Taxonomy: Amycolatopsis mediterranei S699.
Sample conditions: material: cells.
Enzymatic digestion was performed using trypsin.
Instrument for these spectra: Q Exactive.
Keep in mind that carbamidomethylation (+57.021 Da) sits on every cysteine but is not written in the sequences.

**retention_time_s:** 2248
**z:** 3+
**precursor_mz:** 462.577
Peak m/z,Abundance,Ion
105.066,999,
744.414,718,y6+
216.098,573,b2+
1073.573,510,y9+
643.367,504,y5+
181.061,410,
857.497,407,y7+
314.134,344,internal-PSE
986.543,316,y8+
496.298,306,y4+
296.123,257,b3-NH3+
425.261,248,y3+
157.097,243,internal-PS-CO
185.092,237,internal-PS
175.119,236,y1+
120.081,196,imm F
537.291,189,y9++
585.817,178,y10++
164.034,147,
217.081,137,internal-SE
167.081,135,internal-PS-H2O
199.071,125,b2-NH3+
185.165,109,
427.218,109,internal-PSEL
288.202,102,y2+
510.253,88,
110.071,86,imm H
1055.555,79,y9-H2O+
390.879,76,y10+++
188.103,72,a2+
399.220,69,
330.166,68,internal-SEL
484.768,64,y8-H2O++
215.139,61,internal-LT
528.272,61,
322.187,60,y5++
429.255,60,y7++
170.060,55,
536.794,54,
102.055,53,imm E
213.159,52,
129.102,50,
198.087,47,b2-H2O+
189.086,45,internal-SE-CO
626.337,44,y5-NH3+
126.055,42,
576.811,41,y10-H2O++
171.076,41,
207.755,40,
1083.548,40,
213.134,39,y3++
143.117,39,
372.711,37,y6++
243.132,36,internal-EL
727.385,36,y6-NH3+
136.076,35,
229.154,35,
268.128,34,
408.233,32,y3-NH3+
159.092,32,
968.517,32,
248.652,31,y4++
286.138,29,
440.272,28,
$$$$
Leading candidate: SQPSELTFAHLR, confident, 99%
Modifications: none; Monoisotopic mass: 1384.7099 Da; Bonds covered: 10 of 11; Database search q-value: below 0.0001; Protein match: threonine ammonia-lyase (RAM_44045, A0A9R0UDT4); Species: Amycolatopsis mediterranei; Residues the ladder does not order: S1-Q2